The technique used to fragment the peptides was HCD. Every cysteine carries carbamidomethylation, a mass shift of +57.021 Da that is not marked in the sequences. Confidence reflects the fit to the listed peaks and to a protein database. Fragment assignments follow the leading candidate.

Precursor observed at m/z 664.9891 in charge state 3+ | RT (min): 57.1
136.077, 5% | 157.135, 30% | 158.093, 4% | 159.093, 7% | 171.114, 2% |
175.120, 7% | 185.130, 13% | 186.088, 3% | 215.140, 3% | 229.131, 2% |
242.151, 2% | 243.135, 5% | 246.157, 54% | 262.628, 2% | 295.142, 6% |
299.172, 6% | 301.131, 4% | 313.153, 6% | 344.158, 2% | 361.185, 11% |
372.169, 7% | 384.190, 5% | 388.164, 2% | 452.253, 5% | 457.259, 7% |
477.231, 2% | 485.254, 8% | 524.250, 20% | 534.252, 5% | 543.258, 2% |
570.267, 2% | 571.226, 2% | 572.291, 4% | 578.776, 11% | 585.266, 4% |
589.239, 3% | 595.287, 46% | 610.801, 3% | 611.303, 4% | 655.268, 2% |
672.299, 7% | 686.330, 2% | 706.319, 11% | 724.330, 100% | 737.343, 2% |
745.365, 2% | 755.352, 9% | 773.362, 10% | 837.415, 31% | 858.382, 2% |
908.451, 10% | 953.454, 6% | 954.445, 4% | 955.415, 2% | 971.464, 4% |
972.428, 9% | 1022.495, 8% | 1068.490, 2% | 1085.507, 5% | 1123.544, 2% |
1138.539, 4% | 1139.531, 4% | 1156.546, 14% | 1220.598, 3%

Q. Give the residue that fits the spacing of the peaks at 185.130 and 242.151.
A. gap=57.021; residue=glycine (G); residue mass=57.021

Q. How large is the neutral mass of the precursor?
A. It comes to 1991.945 Da, via (m/z − 1.00728) × 3.

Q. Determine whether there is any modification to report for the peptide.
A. Modifications to report: none.

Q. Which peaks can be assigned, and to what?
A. 175.120 (y1+ +R) | 246.157 (y2+ +A) | 361.185 (y3+ +D) | 524.250 (y4+ +Y) | 262.628 (y4++) | 595.287 (y5+ +A) | 724.330 (y6+ +E) | 837.415 (y7+ +I) | 908.451 (y8+ +A) | 1022.495 (y9+ +N) | 1123.544 (y10+ +T) | 1220.598 (y11+ +P) | 610.801 (y11++) | 185.130 (b2+ +AI) | 242.151 (b3+ +G) | 299.172 (b4+ +G) | 485.254 (b5+ +W) | 572.291 (b6+ +S) | 686.330 (b8+ +GG) | 773.362 (b9+ +S) | 971.464 (b11+ +PT) | 1085.507 (b12+ +N) | 1156.546 (b13+ +A) | 158.093 (y1-NH3+) | 229.131 (y2-NH3+) | 344.158 (y3-NH3+) | 706.319 (y6-H2O+) | 611.303 (b7-H2O+) | 755.352 (b9-H2O+) | 953.454 (b11-H2O+) | 1068.490 (b12-NH3+) | 1138.539 (b13-H2O+) | 157.135 (a2+) | 457.259 (a5+) | 745.365 (a9+) | 171.114 (internal IG) | 186.088 (internal NA) | 215.140 (internal IE-CO) | 243.135 (internal IE) | 295.142 (internal PTN-H2O) | 301.131 (internal GGW) | 313.153 (internal PTN) | 384.190 (internal PTNA) | 388.164 (internal GGWS) | 136.077 (immonium Y) | 159.093 (immonium W)

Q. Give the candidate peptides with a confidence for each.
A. AIGGWSGGSPTNAIEAYDAR
Chance of being right: 0.99
Alternative assignments: none

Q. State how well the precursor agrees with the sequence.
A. The deviation from the calculated m/z of 664.9852 is +5.9 ppm.